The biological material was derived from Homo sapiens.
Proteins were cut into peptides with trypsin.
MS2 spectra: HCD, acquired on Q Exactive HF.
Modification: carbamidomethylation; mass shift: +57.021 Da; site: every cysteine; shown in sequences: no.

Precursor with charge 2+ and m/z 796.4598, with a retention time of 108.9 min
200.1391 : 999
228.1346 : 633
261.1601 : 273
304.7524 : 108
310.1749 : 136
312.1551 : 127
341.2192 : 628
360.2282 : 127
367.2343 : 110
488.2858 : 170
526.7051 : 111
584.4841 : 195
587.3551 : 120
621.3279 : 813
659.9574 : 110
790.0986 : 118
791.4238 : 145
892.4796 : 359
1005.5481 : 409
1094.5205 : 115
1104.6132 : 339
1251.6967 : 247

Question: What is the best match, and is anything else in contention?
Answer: NILFVITK[+42.0106]PDVYK
Confidence: very high, 99%
Next best: n/a

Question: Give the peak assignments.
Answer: 310.17 [y2 +YK] | 621.33 [y5 +PDV] | 791.42 [y6 +K[+42.0106]] | 892.48 [y7 +T] | 1005.55 [y8 +I] | 1104.61 [y9 +V] | 1251.70 [y10 +F] | 228.13 [b2 +NI] | 341.22 [b3 +L] | 488.29 [b4 +F] | 587.36 [b5 +V] | 200.14 [a2] | 261.16 [int(LF)] | 312.16 [int(PDV)] | 360.23 [int(LFV)]

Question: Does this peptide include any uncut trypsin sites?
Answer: The peptide contains none.

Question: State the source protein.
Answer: Nascent polypeptide-associated complex subunit alpha (NACA, Q13765), residues 101 to 113 (shared; other genes: 1).

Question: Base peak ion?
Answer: m/z 200.1391 is identified as a2, representing the first 2 residues (NI), charge 1+, minus CO.